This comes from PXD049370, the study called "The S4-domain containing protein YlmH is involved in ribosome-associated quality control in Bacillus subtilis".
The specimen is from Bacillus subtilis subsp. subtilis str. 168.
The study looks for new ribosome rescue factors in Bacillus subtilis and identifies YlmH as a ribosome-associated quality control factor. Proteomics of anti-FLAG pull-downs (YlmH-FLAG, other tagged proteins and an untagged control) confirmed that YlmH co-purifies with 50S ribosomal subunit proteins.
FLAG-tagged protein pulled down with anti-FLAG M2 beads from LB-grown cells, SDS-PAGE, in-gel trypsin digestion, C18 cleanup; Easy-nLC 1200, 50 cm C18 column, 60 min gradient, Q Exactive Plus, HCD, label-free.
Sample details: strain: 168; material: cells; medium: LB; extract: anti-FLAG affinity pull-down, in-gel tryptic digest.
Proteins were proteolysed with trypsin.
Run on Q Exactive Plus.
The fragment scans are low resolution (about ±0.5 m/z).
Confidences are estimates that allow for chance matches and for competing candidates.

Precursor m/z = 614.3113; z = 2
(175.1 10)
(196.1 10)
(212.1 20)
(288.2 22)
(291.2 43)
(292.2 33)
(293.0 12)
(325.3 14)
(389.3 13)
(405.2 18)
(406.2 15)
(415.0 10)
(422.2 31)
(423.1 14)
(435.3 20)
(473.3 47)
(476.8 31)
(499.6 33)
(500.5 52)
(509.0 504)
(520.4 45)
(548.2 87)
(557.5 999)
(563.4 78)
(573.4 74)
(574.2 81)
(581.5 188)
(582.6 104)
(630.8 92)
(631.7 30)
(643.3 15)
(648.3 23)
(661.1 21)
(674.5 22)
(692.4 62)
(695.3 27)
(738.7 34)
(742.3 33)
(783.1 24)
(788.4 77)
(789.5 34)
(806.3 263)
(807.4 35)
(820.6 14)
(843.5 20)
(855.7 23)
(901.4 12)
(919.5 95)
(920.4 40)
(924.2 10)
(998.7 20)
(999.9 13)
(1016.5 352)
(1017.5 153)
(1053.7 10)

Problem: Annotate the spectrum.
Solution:
y(2)+ +LR 288.2
y(3)+ +M[Oxidation] 435.3
y(4)+ +Q 563.4
y(5)+ +E 692.4
y(6)+ +N 806.3
y(7)+ +I 919.5
y(8)+ +P 1016.5
y(8)++ 509.0
y(9)++ +P 557.5
b(4)+ 422.2
y(6)-H2O+ 788.4
y(9)-H2O++ 548.2
b(3)-H2O+ 291.2
b(6)-NH3+ 648.3
y(6)+ isotope 807.4
y(7)+ isotope 920.4
y(8)+ isotope 1017.5

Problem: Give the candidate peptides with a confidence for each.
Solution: NPPINEQM[Oxidation]LR 0.99

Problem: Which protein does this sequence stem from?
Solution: UPF0154 protein YneF (yneF, P45708), residues 36 to 45.

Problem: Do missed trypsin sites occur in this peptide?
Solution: No, none.

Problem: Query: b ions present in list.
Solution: b4.

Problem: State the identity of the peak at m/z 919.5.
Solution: m/z: 919.5 | Ion: y(7)+ | Description: the last 7 residues (INEQMLR), charge 1+